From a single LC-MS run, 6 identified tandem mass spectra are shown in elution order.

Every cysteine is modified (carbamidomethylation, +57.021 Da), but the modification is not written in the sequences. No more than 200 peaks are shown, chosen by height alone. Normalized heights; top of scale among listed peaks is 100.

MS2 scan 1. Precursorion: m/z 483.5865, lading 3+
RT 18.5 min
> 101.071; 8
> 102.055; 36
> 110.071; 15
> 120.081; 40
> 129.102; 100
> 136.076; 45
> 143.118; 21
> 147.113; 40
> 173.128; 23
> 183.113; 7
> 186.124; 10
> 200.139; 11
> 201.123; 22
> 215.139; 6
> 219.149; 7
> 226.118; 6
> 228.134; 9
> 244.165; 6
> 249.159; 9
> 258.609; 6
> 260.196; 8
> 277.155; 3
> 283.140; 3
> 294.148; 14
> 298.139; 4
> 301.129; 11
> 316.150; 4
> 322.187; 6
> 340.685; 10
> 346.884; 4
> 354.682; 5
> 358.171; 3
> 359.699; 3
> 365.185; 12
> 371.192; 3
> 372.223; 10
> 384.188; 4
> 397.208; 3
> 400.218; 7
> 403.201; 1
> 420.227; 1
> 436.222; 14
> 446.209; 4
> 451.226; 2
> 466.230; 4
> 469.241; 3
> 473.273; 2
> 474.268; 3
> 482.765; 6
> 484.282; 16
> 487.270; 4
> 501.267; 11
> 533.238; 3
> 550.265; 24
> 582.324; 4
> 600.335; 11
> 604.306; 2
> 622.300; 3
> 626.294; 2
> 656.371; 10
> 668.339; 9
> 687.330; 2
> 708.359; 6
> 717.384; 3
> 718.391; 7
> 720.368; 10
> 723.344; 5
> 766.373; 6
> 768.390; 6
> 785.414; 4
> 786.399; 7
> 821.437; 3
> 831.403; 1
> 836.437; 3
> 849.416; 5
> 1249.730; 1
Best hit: GKDVTVEGINAAM(+15.99)K (prob. 0.99)
Elemental formula: C60H105N17O22S | Precursor error: +2.5 ppm | Share of listed intensity explained: 47% | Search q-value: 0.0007
Peak annotations: y1-H2O 129.102, y1 147.113, E immonium 102.055, y5 550.265, y2 294.148, y4 436.222, y3 365.185, b6 600.335, b5 501.267, a4 372.223, b2 186.124, y7 720.368, y7-CH4SO 656.371, b8 786.399, b4 400.218, b8-H2O 768.390, y8 849.416, y8-CH4SO 785.414, DVT-H2O internal 298.139, DVT internal 316.150, b6-H2O 582.324, y9-NH3^2 466.230, b3-H2O 283.140, y5-NH3 533.238, a5 473.273, y8-H2O 831.403

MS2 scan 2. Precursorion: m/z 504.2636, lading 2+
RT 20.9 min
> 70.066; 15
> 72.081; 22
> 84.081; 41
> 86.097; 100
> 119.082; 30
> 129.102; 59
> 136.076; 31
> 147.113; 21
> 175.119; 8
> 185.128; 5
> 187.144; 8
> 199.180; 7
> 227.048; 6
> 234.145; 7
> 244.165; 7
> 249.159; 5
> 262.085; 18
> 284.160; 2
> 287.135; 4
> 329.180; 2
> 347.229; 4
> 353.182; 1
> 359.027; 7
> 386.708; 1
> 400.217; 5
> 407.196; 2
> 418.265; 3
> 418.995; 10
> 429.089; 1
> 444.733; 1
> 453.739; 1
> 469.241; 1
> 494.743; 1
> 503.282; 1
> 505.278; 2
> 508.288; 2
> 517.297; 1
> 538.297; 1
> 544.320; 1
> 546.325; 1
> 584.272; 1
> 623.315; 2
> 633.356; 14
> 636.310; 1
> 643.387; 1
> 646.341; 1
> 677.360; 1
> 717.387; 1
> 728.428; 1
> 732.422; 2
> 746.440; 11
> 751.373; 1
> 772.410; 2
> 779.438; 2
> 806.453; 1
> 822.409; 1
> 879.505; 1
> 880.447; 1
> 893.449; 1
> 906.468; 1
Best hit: TCISQALSK (prob. 0.99)
Elemental formula: C41H74N12O15S | Precursor error: +0.9 ppm | Share of listed intensity explained: 60% | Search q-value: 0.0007
Peak annotations: L/I immonium 86.097, y1-H2O 129.102, K-NH3 immonium 84.081, y1 147.113, b2 262.085, y6 633.356, y7 746.440, y2 234.145, ISQA internal 400.217, SQA internal 287.135, y3 347.229, y4 418.265, ISQ internal 329.180, y8^2 453.739, y5 546.325, y8 906.468, y8-H2O^2 444.733, y7-H2O 728.428

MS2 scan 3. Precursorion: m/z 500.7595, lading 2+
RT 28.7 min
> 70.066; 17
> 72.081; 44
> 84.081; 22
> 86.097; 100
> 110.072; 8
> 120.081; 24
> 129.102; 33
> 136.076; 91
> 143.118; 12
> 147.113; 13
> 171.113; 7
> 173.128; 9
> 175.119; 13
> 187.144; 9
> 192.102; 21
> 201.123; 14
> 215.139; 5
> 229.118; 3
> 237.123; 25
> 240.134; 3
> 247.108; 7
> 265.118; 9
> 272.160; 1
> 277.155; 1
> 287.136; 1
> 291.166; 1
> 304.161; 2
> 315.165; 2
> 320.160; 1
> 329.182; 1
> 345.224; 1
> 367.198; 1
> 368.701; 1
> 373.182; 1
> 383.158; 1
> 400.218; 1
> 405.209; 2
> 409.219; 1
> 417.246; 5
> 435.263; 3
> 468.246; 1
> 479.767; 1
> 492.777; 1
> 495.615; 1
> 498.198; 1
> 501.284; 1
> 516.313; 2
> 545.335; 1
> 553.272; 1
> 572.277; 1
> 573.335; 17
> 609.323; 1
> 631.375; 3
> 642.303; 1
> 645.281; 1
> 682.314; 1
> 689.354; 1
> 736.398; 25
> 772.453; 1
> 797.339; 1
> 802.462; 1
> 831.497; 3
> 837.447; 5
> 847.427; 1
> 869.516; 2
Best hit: YTYGVLER (prob. 0.99)
Elemental formula: C46H69N11O14 | Precursor error: +1.9 ppm | Share of listed intensity explained: 60% | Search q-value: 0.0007
Peak annotations: L/I immonium 86.097, Y immonium 136.076, V immonium 72.081, a2 237.123, y6 736.398, y5 573.335, y1 175.119, b2 265.118, b2-H2O 247.108, y3 417.246, y7 837.447, y4 516.313, y2 304.161, y3-NH3 400.218, YGV internal 320.160, y2-NH3 287.136, y6^2 368.701

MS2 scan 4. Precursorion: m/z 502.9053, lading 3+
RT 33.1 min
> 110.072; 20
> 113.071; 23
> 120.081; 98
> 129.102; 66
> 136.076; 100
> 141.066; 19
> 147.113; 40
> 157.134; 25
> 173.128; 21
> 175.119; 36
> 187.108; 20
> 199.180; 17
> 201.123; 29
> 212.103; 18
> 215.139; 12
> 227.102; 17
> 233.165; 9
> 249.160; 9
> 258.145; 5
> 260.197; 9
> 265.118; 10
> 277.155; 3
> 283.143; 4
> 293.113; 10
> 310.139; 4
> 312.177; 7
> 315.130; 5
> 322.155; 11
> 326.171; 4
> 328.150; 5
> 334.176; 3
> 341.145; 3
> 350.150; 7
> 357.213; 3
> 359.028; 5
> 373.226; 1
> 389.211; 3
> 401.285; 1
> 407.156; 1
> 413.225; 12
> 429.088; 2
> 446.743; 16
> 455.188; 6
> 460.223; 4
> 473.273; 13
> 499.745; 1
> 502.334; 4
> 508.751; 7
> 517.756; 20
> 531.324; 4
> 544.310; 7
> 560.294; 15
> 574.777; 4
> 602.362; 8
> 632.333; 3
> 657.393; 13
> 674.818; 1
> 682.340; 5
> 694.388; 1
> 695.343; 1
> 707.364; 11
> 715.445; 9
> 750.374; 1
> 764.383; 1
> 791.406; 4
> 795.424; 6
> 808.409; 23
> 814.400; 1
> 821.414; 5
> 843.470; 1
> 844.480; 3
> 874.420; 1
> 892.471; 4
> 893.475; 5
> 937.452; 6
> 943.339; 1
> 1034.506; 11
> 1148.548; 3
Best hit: GTAENPETFFTHR (prob. 0.99)
Elemental formula: C66H95N19O22 | Precursor error: +2.8 ppm | Share of listed intensity explained: 36% | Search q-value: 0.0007
Peak annotations: F immonium 120.081, y1 175.119, y6 808.409, y8^2 517.756, H immonium 110.072, b2-H2O 141.066, b3-H2O 212.103, y4 560.294, y3 413.225, y8 1034.506, y5 707.364, y2 312.177, y8-H2O^2 508.751, y7 937.452, b5-H2O 455.188, AEN internal 315.130, PET internal 328.150, y9^2 574.777, PET-H2O internal 310.139, y7-H2O^2 460.223, b4-H2O 341.145, y9 1148.548, y11^2 674.818

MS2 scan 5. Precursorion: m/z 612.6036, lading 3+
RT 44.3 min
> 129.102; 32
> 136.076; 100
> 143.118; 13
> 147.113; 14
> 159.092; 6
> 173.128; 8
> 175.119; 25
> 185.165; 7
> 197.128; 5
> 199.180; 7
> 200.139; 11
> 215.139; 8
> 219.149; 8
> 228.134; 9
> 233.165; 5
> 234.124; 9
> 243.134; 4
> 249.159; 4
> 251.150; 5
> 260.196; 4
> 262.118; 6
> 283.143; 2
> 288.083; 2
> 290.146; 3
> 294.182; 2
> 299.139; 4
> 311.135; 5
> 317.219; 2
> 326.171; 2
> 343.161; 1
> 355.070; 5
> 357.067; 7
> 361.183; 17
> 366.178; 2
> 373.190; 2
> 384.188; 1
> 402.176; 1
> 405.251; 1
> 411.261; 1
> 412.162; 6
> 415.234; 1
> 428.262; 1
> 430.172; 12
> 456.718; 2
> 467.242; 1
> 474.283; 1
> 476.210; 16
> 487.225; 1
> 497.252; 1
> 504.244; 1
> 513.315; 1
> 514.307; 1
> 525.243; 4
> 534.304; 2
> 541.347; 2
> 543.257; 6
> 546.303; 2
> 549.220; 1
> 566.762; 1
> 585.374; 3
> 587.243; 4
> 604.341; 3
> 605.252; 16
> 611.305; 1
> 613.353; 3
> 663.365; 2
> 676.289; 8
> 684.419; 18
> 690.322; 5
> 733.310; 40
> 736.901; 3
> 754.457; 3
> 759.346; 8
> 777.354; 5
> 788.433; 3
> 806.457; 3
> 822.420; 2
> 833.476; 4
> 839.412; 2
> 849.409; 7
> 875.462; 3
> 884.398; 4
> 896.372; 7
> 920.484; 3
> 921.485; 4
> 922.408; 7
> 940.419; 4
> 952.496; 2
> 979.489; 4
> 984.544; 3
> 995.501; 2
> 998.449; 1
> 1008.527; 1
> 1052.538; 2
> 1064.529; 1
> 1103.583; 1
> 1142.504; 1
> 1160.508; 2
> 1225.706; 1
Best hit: EYHLFSYYGAEDADR (prob. 0.99)
Elemental formula: C83H110N20O28 | Precursor error: +5.0 ppm | Share of listed intensity explained: 50% | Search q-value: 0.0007
Peak annotations: Y immonium 136.076, y7 733.310, y1 175.119, y3 361.183, y4 476.210, y5 605.252, b3 430.172, y6 676.289, b6-H2O 759.346, b7-H2O 922.408, y8 896.372, b3-H2O 412.162, b4 543.257, b5 690.322, HL internal 251.150, b6 777.354, b7 940.419, b4-H2O 525.243, y5-H2O 587.243, y2 290.146, b9 1160.508, b9-H2O 1142.504, a3 402.176

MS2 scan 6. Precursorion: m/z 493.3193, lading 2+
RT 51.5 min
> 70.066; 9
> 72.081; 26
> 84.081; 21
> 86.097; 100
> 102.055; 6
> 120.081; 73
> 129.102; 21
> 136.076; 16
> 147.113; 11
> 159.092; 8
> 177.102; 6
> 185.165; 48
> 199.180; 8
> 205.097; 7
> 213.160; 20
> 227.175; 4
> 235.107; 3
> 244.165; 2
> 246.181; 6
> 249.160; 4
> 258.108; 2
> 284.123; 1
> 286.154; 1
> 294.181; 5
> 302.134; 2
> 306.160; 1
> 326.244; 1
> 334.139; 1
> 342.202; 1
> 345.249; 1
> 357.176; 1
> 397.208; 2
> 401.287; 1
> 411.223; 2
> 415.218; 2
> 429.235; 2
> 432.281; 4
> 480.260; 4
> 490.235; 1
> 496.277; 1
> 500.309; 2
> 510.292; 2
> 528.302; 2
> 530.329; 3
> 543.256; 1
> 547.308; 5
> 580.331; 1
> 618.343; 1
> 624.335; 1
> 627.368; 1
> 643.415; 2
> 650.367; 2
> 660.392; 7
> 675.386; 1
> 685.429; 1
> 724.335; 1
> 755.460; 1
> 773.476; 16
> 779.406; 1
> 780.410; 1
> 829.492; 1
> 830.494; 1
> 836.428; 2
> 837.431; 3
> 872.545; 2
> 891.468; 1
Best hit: LVLLDSVVK (prob. 0.99)
Elemental formula: C46H84N10O13 | Precursor error: +2.1 ppm | Share of listed intensity explained: 63% | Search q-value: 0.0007
Peak annotations: L/I immonium 86.097, a2 185.165, V immonium 72.081, K-NH3 immonium 84.081, y1-H2O 129.102, b2 213.160, y7 773.476, y1 147.113, LL-CO internal 199.180, y6 660.392, y2 246.181, y5 547.308, y4 432.281, LL internal 227.175, y8 872.545, LLDS internal 429.235, LDSV internal 415.218, DSV internal 302.134, b3 326.244, DSV-H2O internal 284.123, LLD internal 342.202, y3 345.249, y7-H2O 755.460
Probable co-eluting peptide: FGEAVWFK/2 at m/z 492.25, with b2 205.097, y2 294.181, b3 334.139, y3 480.260, y5 650.367, y6 779.406, y7 836.428

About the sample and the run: Digestion was done with trypsin. These spectra were measured on Q Exactive HF.